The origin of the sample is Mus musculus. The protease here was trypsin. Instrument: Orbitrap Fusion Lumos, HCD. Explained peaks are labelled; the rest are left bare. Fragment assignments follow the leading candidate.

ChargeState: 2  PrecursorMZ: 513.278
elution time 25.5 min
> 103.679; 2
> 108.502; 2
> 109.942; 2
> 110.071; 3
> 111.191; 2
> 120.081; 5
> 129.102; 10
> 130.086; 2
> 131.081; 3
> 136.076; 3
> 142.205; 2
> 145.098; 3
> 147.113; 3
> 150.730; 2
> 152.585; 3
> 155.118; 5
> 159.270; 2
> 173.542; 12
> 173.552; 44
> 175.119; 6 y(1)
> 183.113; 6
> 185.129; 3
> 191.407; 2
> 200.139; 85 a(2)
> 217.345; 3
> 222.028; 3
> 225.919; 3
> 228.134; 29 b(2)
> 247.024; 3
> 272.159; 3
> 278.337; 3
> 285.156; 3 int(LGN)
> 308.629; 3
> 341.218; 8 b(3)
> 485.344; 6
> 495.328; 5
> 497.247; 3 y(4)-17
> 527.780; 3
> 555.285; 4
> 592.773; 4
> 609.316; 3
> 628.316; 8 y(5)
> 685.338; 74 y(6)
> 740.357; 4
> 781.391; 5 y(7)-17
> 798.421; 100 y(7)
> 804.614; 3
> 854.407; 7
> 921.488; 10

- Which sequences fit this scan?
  {"NILGNPNQR": 0.90}

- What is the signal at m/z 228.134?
  The ion at m/z 228.134 is b(2), corresponding to the first 2 residues (NI), charge 1+.

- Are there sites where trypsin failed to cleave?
  No site was missed.

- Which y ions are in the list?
  y1, y5, y6 and y7.